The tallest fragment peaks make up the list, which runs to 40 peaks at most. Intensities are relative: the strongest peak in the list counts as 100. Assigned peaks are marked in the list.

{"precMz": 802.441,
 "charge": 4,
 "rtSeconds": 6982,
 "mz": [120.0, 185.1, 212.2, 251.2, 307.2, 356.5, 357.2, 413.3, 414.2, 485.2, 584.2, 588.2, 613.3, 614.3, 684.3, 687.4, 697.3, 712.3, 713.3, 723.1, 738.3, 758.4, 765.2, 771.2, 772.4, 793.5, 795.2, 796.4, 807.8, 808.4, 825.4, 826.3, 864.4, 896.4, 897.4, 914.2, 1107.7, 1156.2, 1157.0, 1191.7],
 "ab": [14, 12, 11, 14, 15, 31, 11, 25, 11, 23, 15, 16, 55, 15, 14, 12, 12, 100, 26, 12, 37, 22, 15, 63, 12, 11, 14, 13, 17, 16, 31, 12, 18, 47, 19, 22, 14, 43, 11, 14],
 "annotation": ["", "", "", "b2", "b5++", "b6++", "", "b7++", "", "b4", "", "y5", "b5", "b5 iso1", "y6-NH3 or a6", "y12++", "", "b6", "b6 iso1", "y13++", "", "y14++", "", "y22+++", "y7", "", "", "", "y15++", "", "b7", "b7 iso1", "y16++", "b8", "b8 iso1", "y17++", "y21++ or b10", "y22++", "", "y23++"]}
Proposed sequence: HIYAQVIAPNGSEVLVAASTVEK[+57.0215]AIAEQLK
Reliability: 70%
Not ruled out: none of these (30%)

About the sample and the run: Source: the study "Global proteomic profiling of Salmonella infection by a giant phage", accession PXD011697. Organism(s): Salmonella phage SPN3US. Recorded for this sample: material: cells; medium: M9CA medium with glucose. The proteins underwent trypsin digestion. For these measurements the instrument was Orbitrap Fusion Lumos. Fragment masses are of low resolution, good to about 0.5 m/z.